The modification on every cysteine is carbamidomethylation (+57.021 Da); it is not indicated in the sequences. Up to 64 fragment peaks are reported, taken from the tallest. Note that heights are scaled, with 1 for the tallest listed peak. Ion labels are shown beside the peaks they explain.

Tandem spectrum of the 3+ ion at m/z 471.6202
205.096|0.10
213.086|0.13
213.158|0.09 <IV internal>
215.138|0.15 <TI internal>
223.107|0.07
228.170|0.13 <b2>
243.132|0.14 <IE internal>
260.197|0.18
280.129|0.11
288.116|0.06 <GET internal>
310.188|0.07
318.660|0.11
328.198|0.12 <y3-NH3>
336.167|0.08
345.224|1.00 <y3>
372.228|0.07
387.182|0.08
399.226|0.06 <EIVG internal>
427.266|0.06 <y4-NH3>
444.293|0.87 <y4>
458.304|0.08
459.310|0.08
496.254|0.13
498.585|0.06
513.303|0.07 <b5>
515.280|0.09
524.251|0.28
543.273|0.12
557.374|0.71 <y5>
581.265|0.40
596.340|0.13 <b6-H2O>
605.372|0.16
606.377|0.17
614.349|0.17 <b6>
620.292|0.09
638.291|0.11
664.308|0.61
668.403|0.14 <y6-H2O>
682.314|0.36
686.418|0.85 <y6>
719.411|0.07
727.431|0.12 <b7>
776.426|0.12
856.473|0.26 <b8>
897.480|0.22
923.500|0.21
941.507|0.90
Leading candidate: VKVGETIEIVGIR
Confidence: secure
Competing matches: none in contention
PTMs: none
Calculated mass: 1411.8399 Da
Error: -0.8 ppm
Bond coverage: 7 of 12
From protein: Elongation factor Tu (tuf, B1XI63)
Measured neutral mass: 1411.839 Da
Order not fixed by the main ion series: V1-K2, V3-E5, G11-R13

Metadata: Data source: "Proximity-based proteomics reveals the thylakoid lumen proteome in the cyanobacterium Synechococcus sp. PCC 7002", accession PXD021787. Species listed for the study: Synechococcus sp. and Picosynechococcus sp. PCC 7002. Sample details: strain: PCC 7002; material: cells; medium: A+ medium, 37 °C, continuous light; treatment: biotin-phenol 2.5 mM 30 min then H2O2 10 mM 1 min (APEX2 labelling); extract: streptavidin enrichment of biotinylated proteins, on-bead trypsin digest. The sample was digested using trypsin. The instrument used was Q Exactive HF-X. Fragments with a clear isotope pattern were recalculated as singly charged ions.